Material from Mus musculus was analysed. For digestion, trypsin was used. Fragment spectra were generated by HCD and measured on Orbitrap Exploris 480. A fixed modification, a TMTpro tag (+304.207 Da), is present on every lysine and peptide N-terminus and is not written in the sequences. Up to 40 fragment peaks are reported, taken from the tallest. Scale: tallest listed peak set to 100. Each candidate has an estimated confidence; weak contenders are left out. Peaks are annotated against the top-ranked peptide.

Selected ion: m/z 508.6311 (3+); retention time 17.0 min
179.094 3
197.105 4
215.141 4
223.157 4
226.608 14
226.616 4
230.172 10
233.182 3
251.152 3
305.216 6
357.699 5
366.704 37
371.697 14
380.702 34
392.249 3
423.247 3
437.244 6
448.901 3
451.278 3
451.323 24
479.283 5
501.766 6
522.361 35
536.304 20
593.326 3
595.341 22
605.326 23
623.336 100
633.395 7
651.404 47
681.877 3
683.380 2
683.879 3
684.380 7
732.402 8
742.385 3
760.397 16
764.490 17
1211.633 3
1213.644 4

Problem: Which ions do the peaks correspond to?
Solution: y1 +K 451.323 | y2 +A 522.361 | y3 +E 651.404 | y4 +L 764.490 | y5^2 +H 451.278 | b1 +S 392.249 | b2 +S 479.283 | b3 +G 536.304 | b4 +S 623.336 | b5 +H 760.397 | b5^2 380.702 | b6^2 +L 437.244 | b7^2 +E 501.766 | y3-H2O 633.395 | b4-H2O 605.326 | b5-H2O 742.385 | b5-H2O^2 371.697 | a4 595.341 | a5 732.402 | int HL-CO 223.157 | int HL 251.152 | tag ion 305.216

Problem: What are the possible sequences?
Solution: SSGSHLEAK (prob. 99%)

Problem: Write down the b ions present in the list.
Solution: b1, b2, b3, b4, b5, b6 and b7.

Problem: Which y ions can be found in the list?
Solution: y1, y2, y3, y4 and y5.

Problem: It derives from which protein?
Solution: Voltage-gated monoatomic cation channel TMEM109 (Tmem109, Q3UBX0), residues 207 to 215.

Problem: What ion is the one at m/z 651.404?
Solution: m/z 651.404 corresponds to y3, i.e. the last 3 residues (EAK), charge 1+.